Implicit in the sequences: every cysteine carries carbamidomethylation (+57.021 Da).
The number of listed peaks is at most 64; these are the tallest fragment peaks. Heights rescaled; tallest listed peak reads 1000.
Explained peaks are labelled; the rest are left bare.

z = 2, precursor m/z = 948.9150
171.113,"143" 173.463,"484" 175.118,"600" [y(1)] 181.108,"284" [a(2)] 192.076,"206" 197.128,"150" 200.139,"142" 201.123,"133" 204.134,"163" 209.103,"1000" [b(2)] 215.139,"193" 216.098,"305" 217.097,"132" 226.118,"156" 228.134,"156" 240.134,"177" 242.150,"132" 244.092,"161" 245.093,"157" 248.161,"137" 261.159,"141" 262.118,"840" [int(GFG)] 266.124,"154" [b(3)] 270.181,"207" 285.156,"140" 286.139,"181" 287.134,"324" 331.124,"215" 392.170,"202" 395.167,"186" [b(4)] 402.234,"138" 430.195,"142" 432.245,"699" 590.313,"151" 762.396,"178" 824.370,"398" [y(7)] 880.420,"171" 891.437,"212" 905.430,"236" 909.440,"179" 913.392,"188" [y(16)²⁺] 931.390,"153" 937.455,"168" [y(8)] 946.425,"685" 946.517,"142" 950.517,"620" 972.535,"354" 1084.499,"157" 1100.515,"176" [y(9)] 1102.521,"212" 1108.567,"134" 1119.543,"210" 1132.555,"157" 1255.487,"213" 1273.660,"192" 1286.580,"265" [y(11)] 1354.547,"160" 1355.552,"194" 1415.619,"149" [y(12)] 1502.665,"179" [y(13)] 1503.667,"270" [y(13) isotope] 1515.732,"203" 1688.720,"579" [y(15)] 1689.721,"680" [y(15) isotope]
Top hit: AHGESEGEYIGFGCLDR (99%)
Formula: C80H117N23O29S
Monoisotopic mass: 1895.8108 Da
Matched intensity: 37%
Observed mass: 1895.815 Da
Residues the ladder does not order: G7-E8, G11-D16

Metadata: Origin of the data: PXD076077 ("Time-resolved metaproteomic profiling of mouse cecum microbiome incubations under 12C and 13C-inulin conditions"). Protease for the digest: trypsin. Acquisition: HCD on Orbitrap Fusion.